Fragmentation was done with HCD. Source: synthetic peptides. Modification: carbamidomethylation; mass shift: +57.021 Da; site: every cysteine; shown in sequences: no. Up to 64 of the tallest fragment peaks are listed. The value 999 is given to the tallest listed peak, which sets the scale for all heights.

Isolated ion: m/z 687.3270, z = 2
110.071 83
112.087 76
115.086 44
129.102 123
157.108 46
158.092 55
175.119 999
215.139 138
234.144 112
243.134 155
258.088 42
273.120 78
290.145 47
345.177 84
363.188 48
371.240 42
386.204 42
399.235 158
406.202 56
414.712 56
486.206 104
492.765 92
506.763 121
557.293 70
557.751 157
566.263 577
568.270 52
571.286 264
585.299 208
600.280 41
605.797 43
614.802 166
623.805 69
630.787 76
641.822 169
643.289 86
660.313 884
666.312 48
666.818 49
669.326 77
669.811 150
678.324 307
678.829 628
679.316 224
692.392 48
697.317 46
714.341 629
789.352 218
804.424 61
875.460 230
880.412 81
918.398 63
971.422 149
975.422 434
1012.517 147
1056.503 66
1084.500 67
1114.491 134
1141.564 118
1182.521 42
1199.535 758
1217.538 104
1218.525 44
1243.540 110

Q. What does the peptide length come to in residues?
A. The peptide is 11 residues long.

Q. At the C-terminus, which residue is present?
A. That is arginine (R).

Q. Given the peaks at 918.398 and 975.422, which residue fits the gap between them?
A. The observed gap, 57.024, agrees with the residue mass of glycine (G), 57.021.

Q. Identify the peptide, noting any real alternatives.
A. {"IERGEEPCLDR": "very high, 99%"}

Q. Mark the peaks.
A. 112.087 imm(R-NH3); 157.108 y(1)-H2O; 158.092 y(1)-NH3; 175.119 y(1); 215.139 a(2); 243.134 b(2); 258.088 internal-PC; 273.120 y(2)-NH3; 290.145 y(2); 371.240 a(3); 386.204 y(3)-NH3; 399.235 b(3); 406.202 b(7)++; 557.751 y(9)-NH3++; 566.263 y(9)++; 568.270 b(5)-NH3; 585.299 b(5); 630.787 y(10)++; 643.289 y(5)-NH3; 660.313 y(5); 678.324 precursor-H2O++; 697.317 b(6)-NH3; 714.341 b(6); 789.352 y(6); 918.398 y(7); 971.422 b(8); 975.422 y(8); 1084.500 b(9); 1114.491 y(9)-NH3; 1182.521 b(10)-NH3; 1199.535 b(10); 1243.540 y(10)-NH3
Another precursor seems to contribute: ELERLYAHESK (2+), giving 234.144 y(2); 363.188 y(3); 571.286 y(5); 804.424 b(6); 875.460 b(7); 1012.517 b(8); 1141.564 b(9)